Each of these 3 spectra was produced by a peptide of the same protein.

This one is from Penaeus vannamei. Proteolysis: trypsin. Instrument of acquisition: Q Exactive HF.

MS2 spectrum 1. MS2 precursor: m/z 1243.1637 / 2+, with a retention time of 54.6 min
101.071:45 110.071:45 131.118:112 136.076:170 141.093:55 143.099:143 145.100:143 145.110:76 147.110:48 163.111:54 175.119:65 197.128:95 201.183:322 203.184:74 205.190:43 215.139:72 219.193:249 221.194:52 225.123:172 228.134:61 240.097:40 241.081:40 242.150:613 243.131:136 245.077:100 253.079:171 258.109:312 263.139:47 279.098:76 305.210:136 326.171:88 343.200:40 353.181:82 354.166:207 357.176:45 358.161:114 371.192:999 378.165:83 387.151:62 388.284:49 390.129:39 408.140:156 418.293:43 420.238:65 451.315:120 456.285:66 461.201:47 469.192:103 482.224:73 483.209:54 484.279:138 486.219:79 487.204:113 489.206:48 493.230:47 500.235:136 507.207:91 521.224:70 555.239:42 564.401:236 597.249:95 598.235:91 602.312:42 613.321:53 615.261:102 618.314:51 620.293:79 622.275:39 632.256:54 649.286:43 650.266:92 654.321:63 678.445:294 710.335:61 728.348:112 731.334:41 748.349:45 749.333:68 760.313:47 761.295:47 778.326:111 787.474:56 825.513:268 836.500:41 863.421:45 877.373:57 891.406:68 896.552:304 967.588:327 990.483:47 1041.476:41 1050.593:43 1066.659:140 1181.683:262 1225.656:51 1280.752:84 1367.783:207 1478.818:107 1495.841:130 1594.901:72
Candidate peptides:
- IQEIEDYVQSVDVAAFNK(itraq8)I	0.99
What each peak is:
101.071,Q immonium
136.076,Y immonium
225.123,b2-NH3
228.134,int VQ
240.097,int QE-H2O
242.150,b2
245.077,int ED
258.109,int QE
263.139,int YV
279.098,int DY
305.210,intact tag
343.200,a3
353.181,b3-H2O
354.166,b3-NH3
357.176,int DVAA
358.161,int IED
371.192,b3
378.165,int DYV
390.129,int EDY-H2O
408.140,int EDY
456.285,a4
484.279,b4
487.204,int EIED
500.235,int QEIE
507.207,int EDYV
521.224,int IEDY
564.401,y2
613.321,b5
678.445,y3
710.335,b6-H2O
728.348,b6
825.513,y4
891.406,b7
896.552,y5
967.588,y6
990.483,b8
1066.659,y7
1181.683,y8
1280.752,y9
1367.783,y10
1478.818,y11-NH3
1495.841,y11
1594.901,y12

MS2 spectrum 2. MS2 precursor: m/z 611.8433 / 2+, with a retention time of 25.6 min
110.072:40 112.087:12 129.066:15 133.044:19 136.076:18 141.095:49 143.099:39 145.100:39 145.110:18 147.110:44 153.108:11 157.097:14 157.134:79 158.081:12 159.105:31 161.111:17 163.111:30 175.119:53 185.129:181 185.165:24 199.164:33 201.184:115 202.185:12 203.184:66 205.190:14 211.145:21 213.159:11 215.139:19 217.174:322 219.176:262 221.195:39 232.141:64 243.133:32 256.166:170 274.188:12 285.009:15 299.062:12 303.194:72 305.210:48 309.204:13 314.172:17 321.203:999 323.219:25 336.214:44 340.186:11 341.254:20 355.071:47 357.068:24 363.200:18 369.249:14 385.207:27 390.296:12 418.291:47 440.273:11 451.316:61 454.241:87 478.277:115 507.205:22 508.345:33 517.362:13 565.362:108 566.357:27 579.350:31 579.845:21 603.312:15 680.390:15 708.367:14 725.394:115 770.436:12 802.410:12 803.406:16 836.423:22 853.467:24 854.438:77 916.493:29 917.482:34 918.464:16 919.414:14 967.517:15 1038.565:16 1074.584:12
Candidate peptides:
- LAALEC(cam)GGK(itraq8)	0.99
What each peak is:
133.044,C(cam) immonium
157.134,a2
185.129,b2
256.166,b3
314.172,int ALE
341.254,a4
363.200,y4++
369.249,b4
385.207,int AALE
451.316,y1
508.345,y2
565.362,y3
708.367,y4-NH3
725.394,y4
836.423,y5-H2O
854.438,y5
967.517,y6
1038.565,y7

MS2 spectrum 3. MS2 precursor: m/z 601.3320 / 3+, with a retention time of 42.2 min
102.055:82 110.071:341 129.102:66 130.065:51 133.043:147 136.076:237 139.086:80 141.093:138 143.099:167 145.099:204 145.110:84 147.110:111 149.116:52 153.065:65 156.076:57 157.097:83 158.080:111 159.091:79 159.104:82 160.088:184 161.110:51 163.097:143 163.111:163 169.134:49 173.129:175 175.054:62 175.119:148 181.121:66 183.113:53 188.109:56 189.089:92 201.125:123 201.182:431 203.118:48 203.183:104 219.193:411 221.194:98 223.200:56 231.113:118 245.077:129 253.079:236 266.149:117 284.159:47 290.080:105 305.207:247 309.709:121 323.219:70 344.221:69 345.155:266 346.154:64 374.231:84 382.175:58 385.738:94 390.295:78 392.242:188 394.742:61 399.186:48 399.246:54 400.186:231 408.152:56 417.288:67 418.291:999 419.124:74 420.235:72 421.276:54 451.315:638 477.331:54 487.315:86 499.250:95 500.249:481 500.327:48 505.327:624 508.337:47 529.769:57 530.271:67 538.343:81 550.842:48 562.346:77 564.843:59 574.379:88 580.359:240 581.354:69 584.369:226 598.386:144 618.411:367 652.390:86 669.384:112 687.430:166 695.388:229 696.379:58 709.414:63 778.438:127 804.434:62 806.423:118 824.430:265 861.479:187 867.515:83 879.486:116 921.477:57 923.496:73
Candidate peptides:
- (itraq8)-SILC(cam)TVEDEK(itraq8)	0.99
What each peak is:
102.055,E immonium
133.043,C(cam) immonium
392.242,b1
451.315,y1
477.331,a2
487.315,b2-H2O
505.327,b2
562.346,y2-H2O
580.359,y2
618.411,b3
695.388,y3
778.438,b4
806.423,y4-H2O
824.430,y4
861.479,b5-H2O
879.486,b5
923.496,y5

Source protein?
Elongation factor 1-delta protein (C7M84_015318, A0A3R7LWV0).

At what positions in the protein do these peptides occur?
LAALECGGK (191-199), SILCTVEDEK (310-319), IQEIEDYVQSVDVAAFNKI (329-347).

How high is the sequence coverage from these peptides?
38 of 347 residues, which is 11%.